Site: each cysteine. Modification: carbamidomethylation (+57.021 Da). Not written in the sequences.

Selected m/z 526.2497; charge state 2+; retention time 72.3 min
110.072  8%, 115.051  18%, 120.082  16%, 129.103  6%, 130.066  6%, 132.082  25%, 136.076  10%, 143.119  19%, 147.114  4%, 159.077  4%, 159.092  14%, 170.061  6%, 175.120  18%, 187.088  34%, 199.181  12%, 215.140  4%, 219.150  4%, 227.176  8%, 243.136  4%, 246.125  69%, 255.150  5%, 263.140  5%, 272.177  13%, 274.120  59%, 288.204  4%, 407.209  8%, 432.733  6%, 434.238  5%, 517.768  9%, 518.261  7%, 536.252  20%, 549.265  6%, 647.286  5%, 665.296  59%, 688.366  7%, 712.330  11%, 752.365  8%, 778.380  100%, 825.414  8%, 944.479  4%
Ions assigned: 159.092 (immonium W); 175.120 (y1); 215.140 (IE-CO internal); 243.136 (IE internal); 246.125 (a2); 274.120 (b2); 407.209 (y3); 536.252 (y4); 647.286 (y5-H2O); 665.296 (y5); 778.380 (y6)
Best match: SWIEETMR, probability 99%
Modified residues: none | Calculated monoisotopic mass: 1050.4804 Da | Intensity explained: 57% | Organism: Homo sapiens | Neutral mass: 1050.485 Da | Stretches of unproven order: S1-W2, T6-M7

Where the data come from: Organism of origin: Homo sapiens. The peptides result from digestion with trypsin. How were the ions fragmented? By HCD.